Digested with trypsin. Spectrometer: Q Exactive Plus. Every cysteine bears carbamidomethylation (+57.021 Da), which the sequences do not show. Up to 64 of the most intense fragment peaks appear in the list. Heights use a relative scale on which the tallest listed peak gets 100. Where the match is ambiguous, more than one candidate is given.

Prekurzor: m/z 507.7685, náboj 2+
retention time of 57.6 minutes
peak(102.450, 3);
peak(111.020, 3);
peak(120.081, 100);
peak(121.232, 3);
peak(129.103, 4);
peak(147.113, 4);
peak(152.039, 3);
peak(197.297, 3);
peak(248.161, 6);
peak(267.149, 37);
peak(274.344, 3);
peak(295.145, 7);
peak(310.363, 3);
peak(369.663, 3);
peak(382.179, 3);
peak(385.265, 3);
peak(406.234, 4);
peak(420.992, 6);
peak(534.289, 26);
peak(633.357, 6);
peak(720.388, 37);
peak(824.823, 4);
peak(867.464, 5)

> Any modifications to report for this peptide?
No.

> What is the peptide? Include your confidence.
FFSVGASATK
Posterior probability: 0.99

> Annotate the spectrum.
120.08 [imm. F] | 129.10 [y1-H2O] | 147.11 [y1] | 248.16 [y2] | 267.15 [a2] | 295.15 [b2] | 382.18 [b3] | 406.23 [y4] | 534.29 [y6] | 633.36 [y7] | 720.39 [y8] | 867.46 [y9]

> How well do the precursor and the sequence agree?
The m/z should be 507.7664 in theory, so the error is +4.2 ppm.

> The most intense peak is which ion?
Peak m/z 120.081 -> imm. F: the immonium ion of phenylalanine.